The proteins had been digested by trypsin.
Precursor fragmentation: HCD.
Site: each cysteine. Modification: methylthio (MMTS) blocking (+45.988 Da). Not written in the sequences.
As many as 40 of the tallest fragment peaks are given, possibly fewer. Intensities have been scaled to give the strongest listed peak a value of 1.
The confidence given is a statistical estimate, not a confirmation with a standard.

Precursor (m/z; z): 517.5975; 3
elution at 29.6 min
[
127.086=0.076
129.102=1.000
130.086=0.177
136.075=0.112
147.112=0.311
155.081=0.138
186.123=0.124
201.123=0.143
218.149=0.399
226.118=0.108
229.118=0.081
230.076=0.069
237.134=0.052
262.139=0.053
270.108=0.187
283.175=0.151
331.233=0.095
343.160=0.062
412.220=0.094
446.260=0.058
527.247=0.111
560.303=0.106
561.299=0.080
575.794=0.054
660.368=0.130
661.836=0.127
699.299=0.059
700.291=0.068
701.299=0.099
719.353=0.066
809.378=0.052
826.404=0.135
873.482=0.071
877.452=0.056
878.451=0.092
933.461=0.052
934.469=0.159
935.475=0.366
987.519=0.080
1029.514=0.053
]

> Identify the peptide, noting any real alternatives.
IDTAYNNVNGKVDK [99%]

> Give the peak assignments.
y1-H2O (129.102) | y1 (147.112) | y1-NH3 (130.086) | a2 (201.123) | y6 (660.368) | y12^2 (661.836) | Y immonium (136.075) | b2 (229.118) | y9 (987.519) | y8 (873.482) | y13^2 (719.353) | y10^2 (575.794) | y2 (262.139)

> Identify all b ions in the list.
b2.

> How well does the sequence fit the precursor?
Since the calculated m/z is 517.5985, the error works out to -1.9 ppm.